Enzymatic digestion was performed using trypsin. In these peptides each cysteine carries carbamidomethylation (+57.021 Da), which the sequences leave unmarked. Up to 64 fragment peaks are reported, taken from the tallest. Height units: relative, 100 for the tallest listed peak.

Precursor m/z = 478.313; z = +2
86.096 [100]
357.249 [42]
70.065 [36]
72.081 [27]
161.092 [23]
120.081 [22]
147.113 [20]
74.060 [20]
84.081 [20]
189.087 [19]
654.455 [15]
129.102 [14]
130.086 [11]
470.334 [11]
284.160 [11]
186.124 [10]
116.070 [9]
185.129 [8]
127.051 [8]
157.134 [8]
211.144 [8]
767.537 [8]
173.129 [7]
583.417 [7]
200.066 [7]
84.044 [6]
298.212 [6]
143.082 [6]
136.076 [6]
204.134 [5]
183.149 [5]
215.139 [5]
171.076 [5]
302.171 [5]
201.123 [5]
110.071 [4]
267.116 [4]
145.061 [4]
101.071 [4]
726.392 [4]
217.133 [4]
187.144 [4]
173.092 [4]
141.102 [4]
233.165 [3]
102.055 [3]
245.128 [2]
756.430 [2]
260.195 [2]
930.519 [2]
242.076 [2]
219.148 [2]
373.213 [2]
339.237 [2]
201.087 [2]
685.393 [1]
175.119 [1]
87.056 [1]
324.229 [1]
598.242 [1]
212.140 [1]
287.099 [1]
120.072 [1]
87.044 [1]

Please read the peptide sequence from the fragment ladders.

For precursor m/z 478.313 and charge 2+: neutral mass 954.611 Da.

y series, read from the C-terminus, starting from water plus a proton (19.018):
y1 147.113: +128.095 = K
y2 260.195: +113.082 = L/I
y3 357.249: +97.054 = P
y4 470.334: +113.085 = L/I
y5 583.417: +113.083 = L/I
y6 654.455: +71.038 = A
y7 767.537: +113.082 = L/I
From the end of the y ladder to the whole peptide (MH+): 188.08 = possibly G + M, or S + T (order not shown)

Stepping through the b ions from the N-terminus, beginning from a proton (1.007):
b2 189.087: +188.080 = possibly G + M, or S + T (order not shown)
b3 302.171: +113.084 = L/I

These steps get as far as (188.080 Da)LALLPLK, leaving the gaps open. Mass does not tell L from I, so L stands for either.

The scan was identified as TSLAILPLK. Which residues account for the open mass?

- TS: calculated 188.080, observed 188.080
Peptide mass: 954.611 Da (calculated).

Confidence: 0.99
What each peak is:
70.065  Imm-P
74.060  a1
84.081  Imm-K-NH3
86.096  Imm-L/I
129.102  y1-H2O
130.086  y1-NH3
147.113  y1
157.134  int. LA-CO
161.092  a2
171.076  b2-H2O
173.129  int. SL-CO
183.149  int. LP-CO
185.129  int. LA
189.087  b2
201.123  int. SL
211.144  int. LP
260.195  y2
284.160  b3-H2O
298.212  int. LAI
302.171  b3
324.229  int. ILP
339.237  y3-H2O
357.249  y3
470.334  y4
583.417  y5
654.455  y6
767.537  y7